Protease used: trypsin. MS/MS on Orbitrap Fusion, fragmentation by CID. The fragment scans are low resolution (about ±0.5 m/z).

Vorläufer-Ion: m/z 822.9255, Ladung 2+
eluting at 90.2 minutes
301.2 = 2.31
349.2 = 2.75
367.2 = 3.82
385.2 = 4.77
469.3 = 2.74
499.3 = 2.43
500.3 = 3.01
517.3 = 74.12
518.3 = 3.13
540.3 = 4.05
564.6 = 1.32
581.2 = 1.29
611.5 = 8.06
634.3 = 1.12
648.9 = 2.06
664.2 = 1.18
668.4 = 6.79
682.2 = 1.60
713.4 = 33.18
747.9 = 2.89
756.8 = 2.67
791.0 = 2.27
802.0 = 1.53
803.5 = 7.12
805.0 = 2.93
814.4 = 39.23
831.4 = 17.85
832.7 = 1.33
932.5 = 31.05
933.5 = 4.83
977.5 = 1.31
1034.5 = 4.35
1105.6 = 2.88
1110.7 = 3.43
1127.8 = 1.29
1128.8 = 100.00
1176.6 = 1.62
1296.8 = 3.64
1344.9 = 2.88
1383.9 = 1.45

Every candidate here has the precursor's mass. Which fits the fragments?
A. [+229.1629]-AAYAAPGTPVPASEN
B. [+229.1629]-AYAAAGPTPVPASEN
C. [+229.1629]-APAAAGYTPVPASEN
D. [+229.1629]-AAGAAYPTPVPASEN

C. For the b and y ions, the match counts are 12 for A, 12 for B, 19 for C and 12 for D.

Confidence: very strong, 99%
Labelled peaks: 349.2 y3, 517.3 y5, 713.4 y7, 814.4 y8, 1034.5 y10, 1105.6 y11, 1344.9 y14, 301.2 b1, 469.3 b3, 540.3 b4, 611.5 b5, 668.4 b6, 831.4 b7, 932.5 b8, 1128.8 b10, 1296.8 b12, 1383.9 b13, 499.3 y5-H2O, 500.3 y5-NH3, 1110.7 b10-H2O, 803.5 a7, 518.3 y5 13C, 933.5 b8 13C